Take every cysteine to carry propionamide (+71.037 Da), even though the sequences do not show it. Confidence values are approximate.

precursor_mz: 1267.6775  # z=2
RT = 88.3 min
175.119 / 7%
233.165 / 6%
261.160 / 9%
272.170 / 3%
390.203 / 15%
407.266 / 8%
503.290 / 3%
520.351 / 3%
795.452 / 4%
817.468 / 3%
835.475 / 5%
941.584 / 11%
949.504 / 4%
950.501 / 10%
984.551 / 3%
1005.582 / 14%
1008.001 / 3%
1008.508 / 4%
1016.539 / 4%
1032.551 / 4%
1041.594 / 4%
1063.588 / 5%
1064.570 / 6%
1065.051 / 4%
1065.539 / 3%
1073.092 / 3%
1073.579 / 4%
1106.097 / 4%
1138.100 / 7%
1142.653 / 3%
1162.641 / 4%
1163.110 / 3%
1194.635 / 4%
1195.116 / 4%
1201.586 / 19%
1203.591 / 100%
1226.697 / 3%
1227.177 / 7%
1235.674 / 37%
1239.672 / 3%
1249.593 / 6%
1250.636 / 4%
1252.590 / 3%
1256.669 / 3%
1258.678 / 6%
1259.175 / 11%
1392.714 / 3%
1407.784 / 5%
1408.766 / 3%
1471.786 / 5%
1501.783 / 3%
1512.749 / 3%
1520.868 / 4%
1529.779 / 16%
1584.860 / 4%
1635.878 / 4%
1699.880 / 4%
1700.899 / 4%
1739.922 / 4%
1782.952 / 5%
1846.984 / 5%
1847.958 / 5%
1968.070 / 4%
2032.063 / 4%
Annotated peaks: 233.17 a2, 261.16 b2, 390.20 b3, 407.27 y3, 503.29 b4, 520.35 y4, 795.45 y7, 817.47 b7-H2O, 835.48 b7, 941.58 y9-CH4SO, 950.50 b8, 1005.58 y9, 1008.00 b18^2, 1008.51 b18^2 iso1, 1016.54 y18^2, 1063.59 b9, 1064.57 b19^2, 1073.09 y19^2, 1138.10 b20^2, 1142.65 y10, 1194.64 b21^2, 1239.67 y11-NH3, 1256.67 y11, 1258.68 precursor-H2O^2, 1259.18 precursor-NH3^2, 1392.71 b12, 1407.78 y13-CH4SO, 1471.79 y13, 1501.78 a13, 1512.75 b13-NH3, 1520.87 y14-CH4SO, 1529.78 b13, 1584.86 y14, 1699.88 y15, 1739.92 b15, 1782.95 y16-CH4SO, 1846.98 y16, 1968.07 y18-CH4SO, 2032.06 y18
Match: FLEIGKFDLSQNHPLGM[Oxidation]AIFLK
Certainty: 0.99
Theoretical neutral mass: 2533.3403 Da | Mass error: +0.1 ppm | Intensity explained: 47% | Organism: Homo sapiens | Neutral mass: 2533.340 Da

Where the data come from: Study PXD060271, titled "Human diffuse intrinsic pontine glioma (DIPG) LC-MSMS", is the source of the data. Sample origin: Homo sapiens. Whole cell lysates pulled down with anti-Flag affinity gel; eluates run on SDS-PAGE, Coomassie-stained, all bands excised and in-gel digested; LC-MS/MS on Q Exactive HF; proteins searched against human UniProt at 1% FDR. Protein digestion was performed with trypsin. Spectra were recorded on Q Exactive HF using HCD fragmentation.